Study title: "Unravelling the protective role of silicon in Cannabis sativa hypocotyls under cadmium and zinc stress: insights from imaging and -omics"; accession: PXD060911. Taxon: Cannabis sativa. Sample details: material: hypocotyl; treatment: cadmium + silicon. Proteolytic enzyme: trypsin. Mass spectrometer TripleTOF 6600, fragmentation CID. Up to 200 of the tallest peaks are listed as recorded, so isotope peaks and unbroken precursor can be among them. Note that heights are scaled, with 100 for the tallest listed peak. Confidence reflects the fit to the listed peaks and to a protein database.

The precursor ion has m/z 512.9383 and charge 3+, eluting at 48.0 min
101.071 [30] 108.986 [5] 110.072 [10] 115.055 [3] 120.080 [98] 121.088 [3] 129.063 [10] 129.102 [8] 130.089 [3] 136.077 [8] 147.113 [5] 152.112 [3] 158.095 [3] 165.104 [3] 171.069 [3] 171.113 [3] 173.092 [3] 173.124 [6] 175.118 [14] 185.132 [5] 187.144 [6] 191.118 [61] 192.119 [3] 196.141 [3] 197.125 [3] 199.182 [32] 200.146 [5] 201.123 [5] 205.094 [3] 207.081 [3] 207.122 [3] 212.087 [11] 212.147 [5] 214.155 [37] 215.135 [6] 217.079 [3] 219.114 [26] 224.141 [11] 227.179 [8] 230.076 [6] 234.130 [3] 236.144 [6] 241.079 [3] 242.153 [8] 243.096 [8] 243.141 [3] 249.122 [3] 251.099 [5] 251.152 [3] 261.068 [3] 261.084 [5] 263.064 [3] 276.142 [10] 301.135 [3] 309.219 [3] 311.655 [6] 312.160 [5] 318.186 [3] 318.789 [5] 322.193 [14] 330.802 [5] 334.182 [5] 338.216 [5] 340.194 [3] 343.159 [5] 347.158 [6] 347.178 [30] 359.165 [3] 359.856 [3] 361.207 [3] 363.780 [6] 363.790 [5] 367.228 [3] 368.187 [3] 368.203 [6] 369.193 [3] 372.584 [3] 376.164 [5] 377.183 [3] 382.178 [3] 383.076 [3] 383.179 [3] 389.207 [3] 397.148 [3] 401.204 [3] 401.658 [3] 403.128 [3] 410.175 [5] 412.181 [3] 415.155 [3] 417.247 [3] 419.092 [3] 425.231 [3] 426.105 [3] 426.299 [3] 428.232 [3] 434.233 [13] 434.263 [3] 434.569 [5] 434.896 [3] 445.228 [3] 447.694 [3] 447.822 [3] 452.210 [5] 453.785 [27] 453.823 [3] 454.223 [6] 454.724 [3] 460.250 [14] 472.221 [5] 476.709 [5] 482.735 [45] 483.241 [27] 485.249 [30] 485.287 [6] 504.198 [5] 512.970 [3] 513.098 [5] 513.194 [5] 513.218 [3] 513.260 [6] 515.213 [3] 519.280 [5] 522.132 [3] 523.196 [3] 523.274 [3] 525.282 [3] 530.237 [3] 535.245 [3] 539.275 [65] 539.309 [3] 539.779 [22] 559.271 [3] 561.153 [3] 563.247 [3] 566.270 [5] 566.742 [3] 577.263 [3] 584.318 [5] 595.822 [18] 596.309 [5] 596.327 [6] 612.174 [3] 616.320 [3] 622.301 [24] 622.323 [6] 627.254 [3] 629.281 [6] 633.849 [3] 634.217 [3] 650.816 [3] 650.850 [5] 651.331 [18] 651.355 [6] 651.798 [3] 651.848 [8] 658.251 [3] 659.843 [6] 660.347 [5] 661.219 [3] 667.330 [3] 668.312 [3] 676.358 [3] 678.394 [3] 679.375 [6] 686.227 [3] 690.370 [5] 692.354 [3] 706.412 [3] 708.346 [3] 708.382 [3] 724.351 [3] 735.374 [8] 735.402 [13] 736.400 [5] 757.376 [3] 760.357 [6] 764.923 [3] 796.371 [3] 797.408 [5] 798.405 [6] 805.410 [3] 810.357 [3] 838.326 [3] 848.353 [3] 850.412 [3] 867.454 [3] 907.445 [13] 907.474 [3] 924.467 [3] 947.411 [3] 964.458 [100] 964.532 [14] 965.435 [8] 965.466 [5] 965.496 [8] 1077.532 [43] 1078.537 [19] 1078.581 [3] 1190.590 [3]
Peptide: AFQIIGGDLHYFR [very high]
PTMs: none
Molecular formula: C73H105N19O18
Theoretical neutral mass: 1535.7885 Da
Explained intensity: 52%
Cleavages seen: 11 of 12
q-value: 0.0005
Neutral mass: 1535.793 Da
Stretches of unproven order: A1-F2
Matched peaks: 101.07 is Q immonium, 110.07 is H immonium, 120.08 is F immonium, 136.08 is Y immonium, 158.10 is y1-17, 171.11 is int(IG), 175.12 is y1, 191.12 is a2, 219.11 is b2, 230.08 is int(GGD), 251.15 is int(LH), 311.66 is y4^2, 312.16 is y4^2 13C, 322.19 is y2, 343.16 is int(IGGD), 347.18 is b3, 368.20 is y5^2, 454.22 is y7^2, 454.72 is y7^2 13C, 460.25 is b4, 482.74 is y8^2, 483.24 is y8^2 13C, 485.25 is y3, 539.28 is y9^2, 539.78 is y9^2 13C, 595.82 is y10^2, 596.33 is y10^2 13C, 622.30 is y4, 650.85 is y11-18^2, 651.33 is y11-17^2, 651.36 is y11-18^2 13C, 659.84 is y11^2, 660.35 is y11^2 13C, 735.40 is y5, 736.40 is y5 13C, 850.41 is y6, 907.45 is y7, 964.46 is y8, 965.47 is y8 13C, 1077.53 is y9, 1078.54 is y9 13C